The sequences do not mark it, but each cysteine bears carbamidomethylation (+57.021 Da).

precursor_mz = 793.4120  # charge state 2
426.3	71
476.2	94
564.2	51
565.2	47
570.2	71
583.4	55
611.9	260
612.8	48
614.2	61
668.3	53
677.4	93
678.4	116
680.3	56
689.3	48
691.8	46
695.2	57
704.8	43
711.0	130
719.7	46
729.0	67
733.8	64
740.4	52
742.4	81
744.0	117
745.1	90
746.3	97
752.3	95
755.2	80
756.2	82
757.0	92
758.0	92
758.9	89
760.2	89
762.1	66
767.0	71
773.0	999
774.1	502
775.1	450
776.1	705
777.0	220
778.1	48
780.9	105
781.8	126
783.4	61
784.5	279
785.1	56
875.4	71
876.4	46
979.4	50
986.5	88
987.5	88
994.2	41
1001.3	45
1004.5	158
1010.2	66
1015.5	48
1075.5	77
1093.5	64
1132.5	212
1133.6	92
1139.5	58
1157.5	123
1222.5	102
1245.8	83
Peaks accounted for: 426.3 is a5, 476.2 is y4, 564.2 is b7-H2O, 689.3 is y6, 746.3 is y7, 784.5 is parent-H2O^2, 875.4 is y8, 876.4 is y8 13C, 1004.5 is y9, 1075.5 is y10, 1093.5 is b12-NH3, 1132.5 is y11, 1133.6 is y11 13C
What it could be:
- GLGLLGAEEGNVAETR	99%
Elemental formula: C66H112N20O25
Calculated mass: 1584.8107 Da
Mass error: -0.8 ppm
Observed mass: 1584.809 Da

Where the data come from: The digestion used trypsin. How were the ions fragmented? By CID. MS2 resolution: low (0.5 m/z tolerance).